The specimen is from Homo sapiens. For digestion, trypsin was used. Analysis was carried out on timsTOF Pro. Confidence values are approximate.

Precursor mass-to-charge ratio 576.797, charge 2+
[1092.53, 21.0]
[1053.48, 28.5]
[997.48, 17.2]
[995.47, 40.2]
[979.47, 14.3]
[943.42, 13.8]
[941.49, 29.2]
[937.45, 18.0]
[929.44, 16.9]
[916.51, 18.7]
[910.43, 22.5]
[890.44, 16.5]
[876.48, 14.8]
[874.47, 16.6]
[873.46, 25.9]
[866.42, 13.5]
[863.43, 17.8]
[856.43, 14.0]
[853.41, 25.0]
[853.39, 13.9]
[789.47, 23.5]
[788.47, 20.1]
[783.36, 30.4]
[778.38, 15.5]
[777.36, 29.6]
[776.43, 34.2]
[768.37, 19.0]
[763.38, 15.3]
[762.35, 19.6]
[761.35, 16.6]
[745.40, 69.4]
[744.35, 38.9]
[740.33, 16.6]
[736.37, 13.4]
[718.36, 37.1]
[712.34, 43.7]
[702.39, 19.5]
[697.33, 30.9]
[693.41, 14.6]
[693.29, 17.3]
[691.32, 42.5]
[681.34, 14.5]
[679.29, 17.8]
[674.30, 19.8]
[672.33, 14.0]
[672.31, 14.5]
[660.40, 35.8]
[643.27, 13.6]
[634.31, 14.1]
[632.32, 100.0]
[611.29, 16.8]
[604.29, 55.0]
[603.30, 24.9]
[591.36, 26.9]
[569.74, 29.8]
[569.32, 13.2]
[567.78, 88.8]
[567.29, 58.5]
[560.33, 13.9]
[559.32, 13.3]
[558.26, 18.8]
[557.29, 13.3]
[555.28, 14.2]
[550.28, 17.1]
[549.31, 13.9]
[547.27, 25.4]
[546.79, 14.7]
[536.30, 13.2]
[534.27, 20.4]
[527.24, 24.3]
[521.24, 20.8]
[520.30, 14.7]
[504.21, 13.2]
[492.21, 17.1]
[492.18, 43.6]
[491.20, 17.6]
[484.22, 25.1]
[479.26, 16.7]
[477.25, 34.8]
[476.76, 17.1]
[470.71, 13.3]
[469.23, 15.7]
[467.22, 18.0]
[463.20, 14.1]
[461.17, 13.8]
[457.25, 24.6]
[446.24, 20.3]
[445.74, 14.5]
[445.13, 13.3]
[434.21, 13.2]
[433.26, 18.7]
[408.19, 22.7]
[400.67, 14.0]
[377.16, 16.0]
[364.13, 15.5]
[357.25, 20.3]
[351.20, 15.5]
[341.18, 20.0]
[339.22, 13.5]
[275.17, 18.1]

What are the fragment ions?
b3 377.16, y8^2 457.25, b4 491.20, y5 549.31, parent-18^2 567.78, b5 604.29, b6-17 674.30, b6 691.32, b7-18 744.35, b7 762.35, y7 776.43

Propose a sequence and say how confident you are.
(pyro)-QQHNLSAFPK
ID confidence: 95%